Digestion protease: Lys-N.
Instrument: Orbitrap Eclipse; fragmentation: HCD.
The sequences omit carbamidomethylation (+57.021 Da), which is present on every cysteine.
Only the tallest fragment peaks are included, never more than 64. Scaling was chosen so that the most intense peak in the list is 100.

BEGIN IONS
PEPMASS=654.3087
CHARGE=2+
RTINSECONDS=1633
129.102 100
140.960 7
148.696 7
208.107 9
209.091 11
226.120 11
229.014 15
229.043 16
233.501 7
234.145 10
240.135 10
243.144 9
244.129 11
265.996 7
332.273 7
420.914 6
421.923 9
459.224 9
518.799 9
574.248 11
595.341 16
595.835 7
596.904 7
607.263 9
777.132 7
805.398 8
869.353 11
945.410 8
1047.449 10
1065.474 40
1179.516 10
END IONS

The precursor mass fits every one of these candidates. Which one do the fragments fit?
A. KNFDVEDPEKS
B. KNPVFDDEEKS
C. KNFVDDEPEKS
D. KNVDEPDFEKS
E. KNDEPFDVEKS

B; KNPVFDDEEKS. The number of matched b and y ions is 4 for A, 6 for B, 4 for C, 4 for D and 4 for E.

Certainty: high
Identified fragments:
* 226.120 = b2-NH3
* 234.145 = y2
* 243.144 = b2
* 459.224 = int(PVFD)
* 574.248 = int(PVFDD)
* 607.263 = y5
* 869.353 = y7
* 1065.474 = y9
* 1179.516 = y10